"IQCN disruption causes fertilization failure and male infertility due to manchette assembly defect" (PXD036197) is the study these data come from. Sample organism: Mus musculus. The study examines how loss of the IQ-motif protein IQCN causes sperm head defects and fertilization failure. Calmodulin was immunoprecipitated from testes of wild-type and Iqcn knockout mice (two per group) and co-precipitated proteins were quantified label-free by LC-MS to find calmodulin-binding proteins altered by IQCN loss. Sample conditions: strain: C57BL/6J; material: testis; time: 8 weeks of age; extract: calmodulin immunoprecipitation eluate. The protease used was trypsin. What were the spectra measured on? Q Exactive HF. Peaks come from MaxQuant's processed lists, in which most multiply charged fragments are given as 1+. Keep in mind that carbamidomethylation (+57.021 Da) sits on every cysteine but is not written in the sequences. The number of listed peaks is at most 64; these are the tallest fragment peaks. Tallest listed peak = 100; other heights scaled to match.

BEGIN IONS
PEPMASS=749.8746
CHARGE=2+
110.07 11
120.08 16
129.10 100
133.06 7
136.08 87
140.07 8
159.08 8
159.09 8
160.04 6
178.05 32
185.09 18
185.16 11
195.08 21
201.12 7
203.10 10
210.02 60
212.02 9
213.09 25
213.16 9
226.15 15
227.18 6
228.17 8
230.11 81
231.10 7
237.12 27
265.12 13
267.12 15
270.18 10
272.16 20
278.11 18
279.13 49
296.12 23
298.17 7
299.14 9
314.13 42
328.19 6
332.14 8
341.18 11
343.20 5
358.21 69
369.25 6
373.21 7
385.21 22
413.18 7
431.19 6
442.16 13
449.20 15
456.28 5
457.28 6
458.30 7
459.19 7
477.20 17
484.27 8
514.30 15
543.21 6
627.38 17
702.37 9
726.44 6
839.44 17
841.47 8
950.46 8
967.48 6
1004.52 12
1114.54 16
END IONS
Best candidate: ETTYYDVLGVKPN (99%)
Modified residues: none | Molecular formula: C68H103N15O23 | Monoisotopic mass: 1497.7351 Da | Matched intensity: 40% | Precursor neutral mass: 1497.735 Da | Stretches of unproven order: E1-T2, Y4-V7
Peak annotations: 133.06 y1 | 136.08 immonium Y | 203.10 a2 | 213.09 b2-H2O | 230.11 y2 | 231.10 b2 | 270.18 VLG internal | 314.13 b3-H2O | 328.19 DVL internal | 332.14 b3 | 341.18 y3-NH3 | 358.21 y3 | 369.25 VLGV internal | 385.21 DVLG internal | 442.16 YYD internal | 457.28 y4 | 477.20 b4-H2O | 514.30 y5 | 543.21 TYYD internal | 627.38 y6